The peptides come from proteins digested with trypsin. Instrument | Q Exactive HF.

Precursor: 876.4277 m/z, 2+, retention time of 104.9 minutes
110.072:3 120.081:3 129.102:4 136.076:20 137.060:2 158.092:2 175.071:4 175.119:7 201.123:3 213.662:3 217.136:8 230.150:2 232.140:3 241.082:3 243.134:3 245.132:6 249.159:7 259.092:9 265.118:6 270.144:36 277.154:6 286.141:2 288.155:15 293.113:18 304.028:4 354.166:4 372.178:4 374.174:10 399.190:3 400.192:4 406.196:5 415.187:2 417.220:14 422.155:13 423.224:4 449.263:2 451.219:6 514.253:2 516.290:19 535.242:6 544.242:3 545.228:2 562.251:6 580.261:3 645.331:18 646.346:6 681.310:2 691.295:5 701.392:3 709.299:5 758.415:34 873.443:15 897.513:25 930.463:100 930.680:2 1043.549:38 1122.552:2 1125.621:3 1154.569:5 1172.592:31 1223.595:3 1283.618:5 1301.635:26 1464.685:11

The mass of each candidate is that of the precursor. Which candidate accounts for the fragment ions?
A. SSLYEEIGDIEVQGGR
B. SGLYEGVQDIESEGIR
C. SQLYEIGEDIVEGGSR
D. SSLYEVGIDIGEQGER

Option A, SSLYEEIGDIEVQGGR. Matches (b and y ions) = 17 for A, 1 for B, 1 for C and 8 for D.

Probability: 0.99
Ions assigned: {"136.08": "immonium Y", "158.09": "y1-NH3+", "175.07": "b2+", "175.12": "y1+", "201.12": "internal-SL", "232.14": "y2+", "241.08": "internal-EE-H2O", "243.13": "internal-EI", "249.16": "internal-LY-CO", "259.09": "internal-EE", "265.12": "internal-YE-CO", "270.14": "b3-H2O+", "277.15": "internal-LY", "286.14": "internal-IGD", "288.16": "b3+", "293.11": "internal-YE", "354.17": "internal-EEI-H2O", "372.18": "internal-EEI", "400.19": "y4-NH3+", "406.20": "internal-LYE", "417.22": "y4+", "422.16": "internal-YEE", "423.22": "a4+", "451.22": "b4+", "516.29": "y5+", "535.24": "internal-LYEE", "562.25": "b5-H2O+", "580.26": "b5+", "645.33": "y6+", "681.31": "a6+", "691.30": "b6-H2O+", "709.30": "b6+", "758.42": "y7+", "873.44": "y8+", "930.46": "y9+", "1043.55": "y10+", "1172.59": "y11+", "1283.62": "y12-H2O+", "1301.64": "y12+", "1464.69": "y13+"}